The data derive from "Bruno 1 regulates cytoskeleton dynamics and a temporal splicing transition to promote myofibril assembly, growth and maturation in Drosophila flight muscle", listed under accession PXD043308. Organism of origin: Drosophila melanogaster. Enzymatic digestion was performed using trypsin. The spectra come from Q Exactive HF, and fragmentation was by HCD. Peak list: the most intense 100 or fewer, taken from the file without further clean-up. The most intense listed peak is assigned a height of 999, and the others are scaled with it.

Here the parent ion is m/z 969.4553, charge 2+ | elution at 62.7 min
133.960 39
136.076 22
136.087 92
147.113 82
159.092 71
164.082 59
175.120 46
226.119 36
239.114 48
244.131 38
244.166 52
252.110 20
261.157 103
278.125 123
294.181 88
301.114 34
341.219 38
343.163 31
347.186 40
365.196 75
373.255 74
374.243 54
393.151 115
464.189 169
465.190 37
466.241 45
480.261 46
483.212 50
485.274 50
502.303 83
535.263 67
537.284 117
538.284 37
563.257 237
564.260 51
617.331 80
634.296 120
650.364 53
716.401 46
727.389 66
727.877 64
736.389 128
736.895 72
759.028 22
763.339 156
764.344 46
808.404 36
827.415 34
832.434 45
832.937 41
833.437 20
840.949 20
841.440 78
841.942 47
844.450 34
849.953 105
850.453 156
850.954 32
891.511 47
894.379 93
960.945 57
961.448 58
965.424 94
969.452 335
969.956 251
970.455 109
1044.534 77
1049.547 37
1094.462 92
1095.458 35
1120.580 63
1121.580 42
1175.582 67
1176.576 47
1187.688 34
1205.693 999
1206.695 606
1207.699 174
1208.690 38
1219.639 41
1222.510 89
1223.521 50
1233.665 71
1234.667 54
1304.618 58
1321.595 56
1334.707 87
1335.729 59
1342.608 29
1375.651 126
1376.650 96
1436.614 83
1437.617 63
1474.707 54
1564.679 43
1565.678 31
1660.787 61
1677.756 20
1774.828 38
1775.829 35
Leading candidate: (+26)-HNDAVAEMAEQVDQLNK (prob. 75%)
Precursor neutral mass: 1936.896 Da
Peak annotations: a1 136.087, y1 147.113, b1 164.082, y2-NH3 244.131, y2 261.157, b2 278.125, internal-NDA 301.114, internal-QVD 343.163, y3 374.243, b3 393.151, b4 464.189, b4 iso1 465.190, b9²⁺ 483.212, y4-NH3 485.274, y4 502.303, a5 535.263, b5 563.257, b5 iso1 564.260, y5 617.331, b6 634.296, y6 716.401, b7 763.339, b7 iso1 764.344, y7-NH3 827.415, y7 844.450, b8 894.379, p-NH3²⁺ 960.945, p-NH3²⁺ iso1 961.448, b9 965.424, p²⁺ 969.452, p²⁺ iso1 969.956, p²⁺ iso2 970.455, y9 1044.534, b10 1094.462, b10 iso1 1095.458, y10 1175.582, y10 iso1 1176.576, b11 1222.510, b11 iso1 1223.521, y11 1304.618, b12 1321.595, y12 1375.651, y12 iso1 1376.650, b13 1436.614, b13 iso1 1437.617, y13 1474.707, b14 1564.679, b14 iso1 1565.678, y15 1660.787, b15 1677.756, y16 1774.828, y16 iso1 1775.829